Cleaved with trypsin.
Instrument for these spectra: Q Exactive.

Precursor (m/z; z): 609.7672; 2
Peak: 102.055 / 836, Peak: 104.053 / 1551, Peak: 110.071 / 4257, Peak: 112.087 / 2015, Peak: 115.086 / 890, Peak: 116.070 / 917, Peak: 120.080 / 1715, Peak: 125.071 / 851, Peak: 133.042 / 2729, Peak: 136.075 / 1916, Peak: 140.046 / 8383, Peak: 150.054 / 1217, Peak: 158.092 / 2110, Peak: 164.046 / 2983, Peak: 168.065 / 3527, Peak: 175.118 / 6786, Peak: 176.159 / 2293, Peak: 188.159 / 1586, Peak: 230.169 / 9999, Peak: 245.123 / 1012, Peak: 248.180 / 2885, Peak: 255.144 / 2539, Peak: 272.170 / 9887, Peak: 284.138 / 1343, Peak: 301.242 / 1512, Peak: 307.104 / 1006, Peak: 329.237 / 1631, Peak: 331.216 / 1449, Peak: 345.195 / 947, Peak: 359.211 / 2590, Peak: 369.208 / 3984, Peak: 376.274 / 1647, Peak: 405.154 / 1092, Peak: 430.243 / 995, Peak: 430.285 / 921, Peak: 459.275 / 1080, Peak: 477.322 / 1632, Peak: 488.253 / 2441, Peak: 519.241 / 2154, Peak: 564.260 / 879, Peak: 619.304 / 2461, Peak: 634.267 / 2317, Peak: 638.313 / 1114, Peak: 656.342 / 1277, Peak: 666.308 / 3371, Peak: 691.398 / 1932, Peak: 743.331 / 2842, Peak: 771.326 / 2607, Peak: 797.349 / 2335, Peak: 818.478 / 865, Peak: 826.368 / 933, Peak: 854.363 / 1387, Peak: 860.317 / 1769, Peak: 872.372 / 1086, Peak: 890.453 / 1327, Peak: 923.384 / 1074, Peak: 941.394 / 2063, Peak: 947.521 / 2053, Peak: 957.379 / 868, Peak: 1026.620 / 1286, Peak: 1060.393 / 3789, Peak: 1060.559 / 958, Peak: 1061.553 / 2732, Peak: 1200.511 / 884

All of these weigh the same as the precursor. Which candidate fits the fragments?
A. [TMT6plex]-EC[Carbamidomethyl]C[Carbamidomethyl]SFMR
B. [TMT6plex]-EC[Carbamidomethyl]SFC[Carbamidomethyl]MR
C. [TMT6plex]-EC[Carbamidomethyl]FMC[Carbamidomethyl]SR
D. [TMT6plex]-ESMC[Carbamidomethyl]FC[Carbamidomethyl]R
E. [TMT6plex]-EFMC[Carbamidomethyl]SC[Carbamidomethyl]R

Choice C, [TMT6plex]-EC[Carbamidomethyl]FMC[Carbamidomethyl]SR.

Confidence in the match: very high
Peaks accounted for: 175.12 y1+, 860.32 y6+, 359.21 b1+, 519.24 b2+, 666.31 b3+, 797.35 b4+, 957.38 b5+, 158.09 y1-NH3+, 245.12 y2-NH3+, 405.15 y3-NH3+, 331.22 a1+, 638.31 a3+, 102.06 immonium E, 104.05 immonium M, 112.09 immonium R-NH3, 120.08 immonium F, 133.04 immonium C(cam), 230.17 intact tag